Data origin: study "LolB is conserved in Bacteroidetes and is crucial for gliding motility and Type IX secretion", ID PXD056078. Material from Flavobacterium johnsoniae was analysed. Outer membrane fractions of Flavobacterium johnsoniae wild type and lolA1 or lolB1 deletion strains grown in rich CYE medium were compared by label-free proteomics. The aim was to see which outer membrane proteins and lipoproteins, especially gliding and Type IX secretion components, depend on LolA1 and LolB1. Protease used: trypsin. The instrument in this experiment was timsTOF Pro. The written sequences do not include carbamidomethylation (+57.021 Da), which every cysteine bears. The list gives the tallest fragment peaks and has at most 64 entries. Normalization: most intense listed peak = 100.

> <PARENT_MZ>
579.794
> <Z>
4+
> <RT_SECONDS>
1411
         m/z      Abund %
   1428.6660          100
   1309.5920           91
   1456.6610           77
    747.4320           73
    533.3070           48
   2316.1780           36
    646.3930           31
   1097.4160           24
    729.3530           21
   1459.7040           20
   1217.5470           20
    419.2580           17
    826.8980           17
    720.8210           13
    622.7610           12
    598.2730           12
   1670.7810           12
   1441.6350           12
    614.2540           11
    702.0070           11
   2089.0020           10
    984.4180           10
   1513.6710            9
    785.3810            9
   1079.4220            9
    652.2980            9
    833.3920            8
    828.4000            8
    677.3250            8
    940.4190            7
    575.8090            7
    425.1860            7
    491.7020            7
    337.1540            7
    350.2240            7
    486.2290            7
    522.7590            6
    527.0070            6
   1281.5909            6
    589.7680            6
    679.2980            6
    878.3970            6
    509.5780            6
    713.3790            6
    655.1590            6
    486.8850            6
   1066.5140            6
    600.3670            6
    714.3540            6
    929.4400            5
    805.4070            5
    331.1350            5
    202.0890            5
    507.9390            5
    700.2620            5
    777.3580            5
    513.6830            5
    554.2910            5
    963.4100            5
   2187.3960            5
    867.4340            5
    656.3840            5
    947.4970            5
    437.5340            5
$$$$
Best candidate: VIHNSYNTHENFITLNSGKK - fairly confident
Mods: none
Monoisotopic mass: 2315.1658 Da
Cleavages seen: 13 of 19
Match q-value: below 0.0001
From protein: Cell shape-determining protein MreC (SAMN05444388_101485, A0A1M5GN29)
Location: 109-128
Measured neutral mass: 2315.147 Da
Annotated peaks: 350.22 = b3; 419.26 = y4; 486.23 = b12^3; 533.31 = y5; 589.77 = b10-NH3^2; 598.27 = b10^2; 646.39 = y6; 702.01 = y18^3; 714.35 = b6; 747.43 = y7; 785.38 = b13^2; 826.90 = b14-H2O^2; 828.40 = b7; 929.44 = b8; 1066.51 = b9; 1281.59 = a11; 1309.59 = b11; 1428.67 = a12; 1456.66 = b12; 1670.78 = b14; 2316.18 = precursor